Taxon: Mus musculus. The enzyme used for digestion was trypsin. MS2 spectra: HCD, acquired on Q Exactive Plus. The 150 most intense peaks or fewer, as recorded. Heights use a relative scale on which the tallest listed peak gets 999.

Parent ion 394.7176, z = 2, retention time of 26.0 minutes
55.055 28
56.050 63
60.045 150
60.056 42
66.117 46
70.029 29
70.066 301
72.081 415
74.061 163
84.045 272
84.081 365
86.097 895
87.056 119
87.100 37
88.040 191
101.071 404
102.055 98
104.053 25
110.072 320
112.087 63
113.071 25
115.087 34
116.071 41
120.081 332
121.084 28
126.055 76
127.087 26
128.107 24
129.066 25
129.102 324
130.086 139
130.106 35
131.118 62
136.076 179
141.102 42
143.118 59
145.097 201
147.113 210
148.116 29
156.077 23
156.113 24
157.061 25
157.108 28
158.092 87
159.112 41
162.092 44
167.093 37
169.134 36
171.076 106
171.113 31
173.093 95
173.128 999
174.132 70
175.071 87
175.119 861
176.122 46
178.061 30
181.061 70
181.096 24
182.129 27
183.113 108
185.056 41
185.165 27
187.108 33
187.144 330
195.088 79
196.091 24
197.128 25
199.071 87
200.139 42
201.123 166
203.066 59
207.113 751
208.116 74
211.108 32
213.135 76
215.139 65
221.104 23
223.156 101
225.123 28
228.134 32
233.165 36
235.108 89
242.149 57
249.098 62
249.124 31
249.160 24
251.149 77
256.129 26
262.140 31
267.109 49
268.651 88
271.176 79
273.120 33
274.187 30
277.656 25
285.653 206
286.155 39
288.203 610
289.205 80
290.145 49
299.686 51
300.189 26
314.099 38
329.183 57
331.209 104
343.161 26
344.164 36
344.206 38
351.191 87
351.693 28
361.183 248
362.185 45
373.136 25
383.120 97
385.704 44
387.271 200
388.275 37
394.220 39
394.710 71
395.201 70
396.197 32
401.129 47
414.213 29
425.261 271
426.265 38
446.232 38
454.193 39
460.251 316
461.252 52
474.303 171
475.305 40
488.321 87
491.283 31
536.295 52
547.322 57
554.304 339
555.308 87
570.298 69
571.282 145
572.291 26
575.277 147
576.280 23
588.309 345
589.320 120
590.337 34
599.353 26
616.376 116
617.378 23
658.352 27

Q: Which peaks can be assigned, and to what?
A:
a1: 60.05
Imm-V: 72.08
Imm-Q-NH3: 84.05
Imm-L/I: 86.10
Imm-L/I iso1: 87.10
Imm-D: 88.04
Imm-Q: 101.07
Imm-R-NH3: 112.09
y1-H2O: 157.11
y1-NH3: 158.09
a2: 173.13
a2 iso1: 174.13
y1: 175.12
y1 iso1: 176.12
b2-H2O: 183.11
b2: 201.12
y2-NH3: 273.12
y5-H2O++: 285.65
y5-H2O++ iso1: 286.16
y2: 290.15
b3: 329.18
y3: 361.18
y3 iso1: 362.19
y4: 460.25
y4 iso1: 461.25
y5-H2O: 570.30
y5-NH3: 571.28
y5-NH3 iso1: 572.29
y5: 588.31

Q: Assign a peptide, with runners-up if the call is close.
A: SLQVADR (prob. 98%)

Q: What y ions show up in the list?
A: y1, y2, y3, y4 and y5.

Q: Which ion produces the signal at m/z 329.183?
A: You are looking at b3 at m/z 329.183, which corresponds to the first 3 residues (SLQ), charge 1+.

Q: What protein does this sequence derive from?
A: Palmitoyl-protein thioesterase ABHD10, mitochondrial (Abhd10, Q6PE15), residues 248 to 254.

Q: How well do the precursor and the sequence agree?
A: We calculate m/z 394.7167, so the error is +2.3 ppm.